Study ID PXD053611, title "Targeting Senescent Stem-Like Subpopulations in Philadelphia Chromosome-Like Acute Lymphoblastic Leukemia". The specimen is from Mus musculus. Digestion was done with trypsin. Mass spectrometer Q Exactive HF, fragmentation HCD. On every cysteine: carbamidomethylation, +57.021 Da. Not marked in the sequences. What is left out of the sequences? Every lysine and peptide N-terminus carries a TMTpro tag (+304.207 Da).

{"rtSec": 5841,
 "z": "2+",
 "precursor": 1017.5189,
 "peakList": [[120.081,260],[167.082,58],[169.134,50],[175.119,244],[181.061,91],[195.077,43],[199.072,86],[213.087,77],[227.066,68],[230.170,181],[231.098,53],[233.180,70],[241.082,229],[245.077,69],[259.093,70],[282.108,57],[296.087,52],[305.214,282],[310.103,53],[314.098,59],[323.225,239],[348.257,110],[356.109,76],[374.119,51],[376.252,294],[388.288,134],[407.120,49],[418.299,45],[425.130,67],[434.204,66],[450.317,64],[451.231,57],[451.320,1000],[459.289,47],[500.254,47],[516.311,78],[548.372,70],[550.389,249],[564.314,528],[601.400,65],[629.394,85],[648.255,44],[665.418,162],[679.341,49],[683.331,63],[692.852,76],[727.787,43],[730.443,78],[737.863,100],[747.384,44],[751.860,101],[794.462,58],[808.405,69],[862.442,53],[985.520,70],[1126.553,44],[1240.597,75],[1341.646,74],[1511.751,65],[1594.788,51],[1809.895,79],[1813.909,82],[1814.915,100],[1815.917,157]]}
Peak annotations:
  564.314 y(4)
  376.252 b(1)
  305.214 intact tag
  120.081 imm F
  175.119 y(1)
  348.257 a(1)
  629.394 b(4)-H2O
  730.443 b(5)-CH4SO
  516.311 b(3)-H2O
  1240.597 y(10)
  985.520 parent-CH4SO^2+
  434.204 y(3)-NH3
  451.231 y(3)
  1594.788 y(14)-CH4SO
  679.341 y(5)
  459.289 b(2)-H2O
  1126.553 y(9)
Sequences that fit:
1) ATGIM[+15.9949]NSFVNDIFER, 0.99
Chemical formula: C83[13C]7H141N21[15N]2O28S
Calculated mass: 2033.0213 Da
Mass error: +1.0 ppm
Share of listed intensity explained: 33%
Bond coverage: 7 of 14
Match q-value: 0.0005
Source protein: Core Histone H2A/H2B/H3 domain-containing protein (H2bc22, Q8C622)
Organism: Mus musculus
Observed mass: 2033.023 Da